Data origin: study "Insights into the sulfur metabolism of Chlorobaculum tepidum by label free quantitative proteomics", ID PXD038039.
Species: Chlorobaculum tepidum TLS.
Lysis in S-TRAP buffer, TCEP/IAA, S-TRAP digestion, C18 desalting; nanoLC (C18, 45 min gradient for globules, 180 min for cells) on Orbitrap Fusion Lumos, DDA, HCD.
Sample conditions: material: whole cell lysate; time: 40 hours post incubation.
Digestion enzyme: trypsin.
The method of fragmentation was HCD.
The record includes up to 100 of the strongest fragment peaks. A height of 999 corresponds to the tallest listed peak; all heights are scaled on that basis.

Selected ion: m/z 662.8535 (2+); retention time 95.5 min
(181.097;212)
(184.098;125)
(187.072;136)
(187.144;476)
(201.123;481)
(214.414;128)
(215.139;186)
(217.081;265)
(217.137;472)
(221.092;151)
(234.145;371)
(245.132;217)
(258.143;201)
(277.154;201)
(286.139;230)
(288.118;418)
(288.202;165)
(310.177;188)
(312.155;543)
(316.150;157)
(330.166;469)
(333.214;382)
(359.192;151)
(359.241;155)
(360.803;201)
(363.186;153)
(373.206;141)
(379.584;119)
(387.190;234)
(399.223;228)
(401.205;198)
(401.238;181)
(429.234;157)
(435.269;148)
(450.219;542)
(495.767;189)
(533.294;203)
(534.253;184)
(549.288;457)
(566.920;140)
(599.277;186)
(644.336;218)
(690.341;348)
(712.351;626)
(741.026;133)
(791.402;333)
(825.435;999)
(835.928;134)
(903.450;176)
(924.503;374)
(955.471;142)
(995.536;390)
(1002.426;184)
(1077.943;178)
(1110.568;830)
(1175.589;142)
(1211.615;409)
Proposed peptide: ITDAVLYVSSEK
Confidence in the match: near certain, 99%
Calculated monoisotopic mass: 1323.6922 Da | Error: +0.2 ppm | Intensity explained: 55% | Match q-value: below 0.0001 | Protein match: Chromosomal replication initiator protein DnaA (dnaA, Q8KGG6) | Residues: 217-228 | Measured neutral mass: 1323.692 Da
Ion assignments:
mz,ion
187.072,internal-DA
187.144,a2
215.139,b2
217.081,internal-TD
258.143,y2-H2O
277.154,internal-LY
286.139,internal-DAV
288.118,internal-TDA
312.155,b3-H2O
330.166,b3
363.186,y3
373.206,a4
387.190,internal-TDAV
399.223,internal-DAVL
401.205,b4
450.219,y4
549.288,y5
712.351,y6
825.435,y7
924.503,y8
995.536,y9
1110.568,y10
1211.615,y11